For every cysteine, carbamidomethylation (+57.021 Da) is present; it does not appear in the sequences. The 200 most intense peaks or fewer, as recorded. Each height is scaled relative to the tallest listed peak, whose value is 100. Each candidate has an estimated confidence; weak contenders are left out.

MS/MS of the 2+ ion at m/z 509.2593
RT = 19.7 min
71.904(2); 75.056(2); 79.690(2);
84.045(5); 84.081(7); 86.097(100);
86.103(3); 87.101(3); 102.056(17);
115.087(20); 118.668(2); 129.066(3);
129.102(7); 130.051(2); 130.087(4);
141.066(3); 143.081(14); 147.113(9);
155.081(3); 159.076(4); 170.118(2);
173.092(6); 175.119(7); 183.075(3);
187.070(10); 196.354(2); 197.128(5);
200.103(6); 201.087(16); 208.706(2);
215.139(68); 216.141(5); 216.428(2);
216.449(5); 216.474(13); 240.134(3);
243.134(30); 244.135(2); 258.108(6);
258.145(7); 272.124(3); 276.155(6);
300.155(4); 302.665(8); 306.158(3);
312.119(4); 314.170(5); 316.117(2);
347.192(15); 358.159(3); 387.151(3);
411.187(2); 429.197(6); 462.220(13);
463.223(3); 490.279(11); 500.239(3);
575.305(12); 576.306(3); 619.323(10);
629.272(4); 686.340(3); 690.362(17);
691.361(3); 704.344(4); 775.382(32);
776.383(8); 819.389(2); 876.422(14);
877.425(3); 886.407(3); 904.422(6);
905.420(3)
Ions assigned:
- imm E-H2O, 84.045
- imm K-NH3, 84.081
- imm L/I, 86.097
- imm L/I 13C, 87.101
- imm E, 102.056
- y1-H2O, 129.102
- y1-NH3, 130.087
- y1, 147.113
- int DA-CO, 159.076
- int EA-CO, 173.092
- int EA-H2O, 183.075
- int DA, 187.070
- int EA, 201.087
- a2, 215.139
- a2 13C, 216.141
- b2, 243.134
- b2 13C, 244.135
- y2-H2O, 258.145
- y2, 276.155
- int LDA, 300.155
- b3, 314.170
- y3, 347.192
- int ELD, 358.159
- int AELD, 429.197
- y4, 462.220
- y4 13C, 463.223
- y5, 575.305
- y5 13C, 576.306
- y6-H2O, 686.340
- y6, 704.344
- y7, 775.382
- y7 13C, 776.383
- y8-H2O, 886.407
- y8, 904.422
- y8 13C, 905.420
Leading candidate: LEAELDAEK 99%
PTMs: none; Chemical formula: C43H72N10O18; Calculated mass: 1016.5026 Da; Precursor error: +1.4 ppm; Backbone bonds with an ion: 8 of 8; Protein: Tropomyosin 2 (tpm2, B8ZWJ6); Protein positions: 223-231; Organism: Echinococcus multilocularis; Residues the ladder does not order: none

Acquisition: The sample was taken from Echinococcus multilocularis. Digested with trypsin. Tandem mass spectra were obtained by HCD.